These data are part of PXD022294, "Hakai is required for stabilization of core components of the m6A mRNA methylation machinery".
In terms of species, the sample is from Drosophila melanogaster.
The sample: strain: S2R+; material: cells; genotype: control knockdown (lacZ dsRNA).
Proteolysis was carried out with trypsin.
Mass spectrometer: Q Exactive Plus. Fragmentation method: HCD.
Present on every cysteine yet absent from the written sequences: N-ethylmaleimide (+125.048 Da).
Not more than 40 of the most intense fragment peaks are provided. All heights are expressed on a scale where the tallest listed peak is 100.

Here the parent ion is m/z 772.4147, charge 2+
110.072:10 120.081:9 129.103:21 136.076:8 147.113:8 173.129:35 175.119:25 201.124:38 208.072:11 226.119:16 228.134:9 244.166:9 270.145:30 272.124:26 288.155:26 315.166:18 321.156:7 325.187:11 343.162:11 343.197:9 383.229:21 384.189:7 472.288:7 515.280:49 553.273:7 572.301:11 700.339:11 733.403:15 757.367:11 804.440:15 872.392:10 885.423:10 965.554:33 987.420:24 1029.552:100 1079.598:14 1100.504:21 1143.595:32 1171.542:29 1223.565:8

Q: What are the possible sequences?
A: SISINPQAAQM[Oxidation]IVR
Match confidence: 99%
Not ruled out: none

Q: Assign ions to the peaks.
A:
173.13 → a2
175.12 → y1
201.12 → b2
226.12 → internal PQ
228.13 → internal IN
270.15 → b3-H2O
288.16 → b3
315.17 → internal SIN
325.19 → internal INP
383.23 → b4-H2O
515.28 → b5
572.30 → y10(2+)
733.40 → y6
804.44 → y7
965.55 → y9-CH4SO
1029.55 → y9
1079.60 → y10-CH4SO
1143.60 → y10

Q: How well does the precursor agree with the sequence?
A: We calculate m/z 772.4167, so the error is -2.6 ppm.